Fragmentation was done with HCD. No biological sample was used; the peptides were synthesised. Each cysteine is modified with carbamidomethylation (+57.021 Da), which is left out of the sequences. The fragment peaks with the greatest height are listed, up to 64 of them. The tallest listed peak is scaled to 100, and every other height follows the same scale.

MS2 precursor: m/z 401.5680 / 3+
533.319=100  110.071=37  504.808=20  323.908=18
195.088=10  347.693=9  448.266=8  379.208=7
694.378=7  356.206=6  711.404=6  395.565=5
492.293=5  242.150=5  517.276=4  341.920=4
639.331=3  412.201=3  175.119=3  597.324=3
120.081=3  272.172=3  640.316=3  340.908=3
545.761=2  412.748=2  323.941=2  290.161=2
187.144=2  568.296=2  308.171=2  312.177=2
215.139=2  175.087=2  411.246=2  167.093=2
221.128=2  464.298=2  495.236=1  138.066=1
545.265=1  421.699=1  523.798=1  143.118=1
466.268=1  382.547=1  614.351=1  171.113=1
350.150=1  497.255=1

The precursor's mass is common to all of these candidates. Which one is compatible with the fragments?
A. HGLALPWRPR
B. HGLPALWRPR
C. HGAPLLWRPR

A, which is HGLALPWRPR. A count of matched b and y ions gives 14 for A, 9 for B and 7 for C.

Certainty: 99%
Assigned peaks:
y1	175.12
y2	272.17
y4	614.35
y5	711.40
y5²⁺	356.21
y6²⁺	412.75
y7²⁺	448.27
y8²⁺	504.81
y9²⁺	533.32
b2	195.09
b3	308.17
b4	379.21
b5	492.29
b8²⁺	466.27
y3-NH3	411.25
y4-NH3	597.32
y5-NH3	694.38
y5-NH3²⁺	347.69
b3-H2O	290.16
a2	167.09
a5	464.30
parent-H2O³⁺	395.57
internal GL-CO	143.12
internal GL	171.11
internal GLA	242.15
immonium H	110.07